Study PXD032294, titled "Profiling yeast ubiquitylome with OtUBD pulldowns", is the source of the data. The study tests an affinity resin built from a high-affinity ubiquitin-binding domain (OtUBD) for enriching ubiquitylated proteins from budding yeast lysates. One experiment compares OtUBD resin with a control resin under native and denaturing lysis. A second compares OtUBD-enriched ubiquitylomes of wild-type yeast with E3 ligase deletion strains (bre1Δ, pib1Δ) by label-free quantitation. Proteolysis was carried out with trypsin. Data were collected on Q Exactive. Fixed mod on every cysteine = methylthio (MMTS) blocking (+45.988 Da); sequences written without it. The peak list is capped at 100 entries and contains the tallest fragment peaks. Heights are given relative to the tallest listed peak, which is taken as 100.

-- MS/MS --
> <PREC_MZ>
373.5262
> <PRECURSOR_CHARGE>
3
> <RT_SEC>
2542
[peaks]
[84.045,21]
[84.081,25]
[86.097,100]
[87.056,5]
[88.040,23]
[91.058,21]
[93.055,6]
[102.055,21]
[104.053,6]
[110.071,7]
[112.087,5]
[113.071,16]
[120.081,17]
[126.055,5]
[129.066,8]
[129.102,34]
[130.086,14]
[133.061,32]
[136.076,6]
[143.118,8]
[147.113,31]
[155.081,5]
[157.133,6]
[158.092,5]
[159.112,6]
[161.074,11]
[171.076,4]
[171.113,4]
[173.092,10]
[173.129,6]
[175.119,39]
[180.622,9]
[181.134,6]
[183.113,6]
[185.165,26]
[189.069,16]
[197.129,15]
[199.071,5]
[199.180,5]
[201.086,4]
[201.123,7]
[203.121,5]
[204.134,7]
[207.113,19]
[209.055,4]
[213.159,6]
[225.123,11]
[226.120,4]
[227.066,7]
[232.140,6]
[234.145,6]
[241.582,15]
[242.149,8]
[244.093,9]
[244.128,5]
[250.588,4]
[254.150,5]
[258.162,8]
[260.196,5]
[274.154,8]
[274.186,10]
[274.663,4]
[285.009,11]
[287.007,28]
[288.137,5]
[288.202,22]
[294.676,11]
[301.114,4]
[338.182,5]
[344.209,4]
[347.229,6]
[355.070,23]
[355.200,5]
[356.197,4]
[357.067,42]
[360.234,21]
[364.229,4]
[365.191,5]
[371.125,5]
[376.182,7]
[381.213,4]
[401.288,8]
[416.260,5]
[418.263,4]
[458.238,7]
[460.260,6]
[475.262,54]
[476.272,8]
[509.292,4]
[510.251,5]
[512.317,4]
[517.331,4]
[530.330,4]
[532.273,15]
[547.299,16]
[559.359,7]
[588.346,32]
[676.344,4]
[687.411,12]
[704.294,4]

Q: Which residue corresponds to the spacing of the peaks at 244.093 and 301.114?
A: Delta = 57.021; match: glycine (G) (residue mass 57.021).

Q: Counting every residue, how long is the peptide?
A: 10 residues long.

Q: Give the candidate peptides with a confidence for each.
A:
#1 DQGMVIN[Deamidated]GKR | 99%

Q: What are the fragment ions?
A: 84.045 immonium Q-NH3, 84.081 immonium K-NH3, 86.097 immonium L/I, 88.040 a1, 104.053 immonium M, 112.087 immonium R-NH3, 158.092 y1-NH3, 175.119 y1, 180.622 y3^2+, 227.066 b2-NH3, 244.093 b2, 288.137 int. GMV, 294.676 y5^2+, 301.114 b3, 344.209 y6^2+, 360.234 y3, 458.238 y4-NH3, 475.262 y4, 588.346 y5, 687.411 y6

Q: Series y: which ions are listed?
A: y1, y3, y4, y5 and y6.

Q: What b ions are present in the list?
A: b2 and b3.

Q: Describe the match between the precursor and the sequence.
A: The theoretical value, m/z 373.5256, yields a relative error of +1.6 ppm.